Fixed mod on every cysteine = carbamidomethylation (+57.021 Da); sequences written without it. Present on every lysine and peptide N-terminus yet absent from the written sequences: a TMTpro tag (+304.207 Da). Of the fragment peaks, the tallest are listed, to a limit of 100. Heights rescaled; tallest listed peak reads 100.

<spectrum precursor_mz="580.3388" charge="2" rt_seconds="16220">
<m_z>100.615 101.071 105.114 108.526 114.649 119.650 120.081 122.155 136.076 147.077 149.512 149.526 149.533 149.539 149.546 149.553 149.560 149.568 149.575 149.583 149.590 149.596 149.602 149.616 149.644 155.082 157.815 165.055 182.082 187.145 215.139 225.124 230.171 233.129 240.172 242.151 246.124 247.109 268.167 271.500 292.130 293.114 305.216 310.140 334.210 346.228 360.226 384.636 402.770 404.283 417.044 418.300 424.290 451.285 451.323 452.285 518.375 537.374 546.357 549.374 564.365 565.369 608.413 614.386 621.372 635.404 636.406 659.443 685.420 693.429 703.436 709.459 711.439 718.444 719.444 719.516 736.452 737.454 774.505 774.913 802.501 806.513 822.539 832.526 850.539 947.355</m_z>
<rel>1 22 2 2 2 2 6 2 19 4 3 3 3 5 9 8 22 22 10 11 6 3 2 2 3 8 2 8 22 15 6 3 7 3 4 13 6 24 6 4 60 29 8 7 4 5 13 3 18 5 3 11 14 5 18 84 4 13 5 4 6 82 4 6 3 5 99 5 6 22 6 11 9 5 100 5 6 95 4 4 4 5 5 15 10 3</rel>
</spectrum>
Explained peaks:
182.082  y1 +Y
310.140  y2 +Q
452.285  b1 +F
565.369  b2 +I
636.406  b3 +A
737.454  b4 +T
850.539  b5 +L
292.130  y2-H2O
293.114  y2-NH3
719.444  b4-H2O
832.526  b5-H2O
424.290  a1
537.374  a2
608.413  a3
709.459  a4
822.539  a5
187.145  internal-TL-CO
215.139  internal-TL
242.151  internal-LQ
101.071  Imm-Q
120.081  Imm-F
136.076  Imm-Y
305.216  tag ion
Proposed peptides:
1) FIATLQY - high, 99%
Share of listed intensity explained: 64%; Backbone bonds with an ion: 6 of 6; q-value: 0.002; From protein: Prolyl endopeptidase (Prep, Q9QUR6); Protein's organism: Mus musculus

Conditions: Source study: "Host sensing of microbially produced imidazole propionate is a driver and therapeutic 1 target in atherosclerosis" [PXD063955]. The origin of the sample is Mus musculus. The peptides result from digestion with trypsin. MS/MS on Orbitrap Fusion, fragmentation by HCD.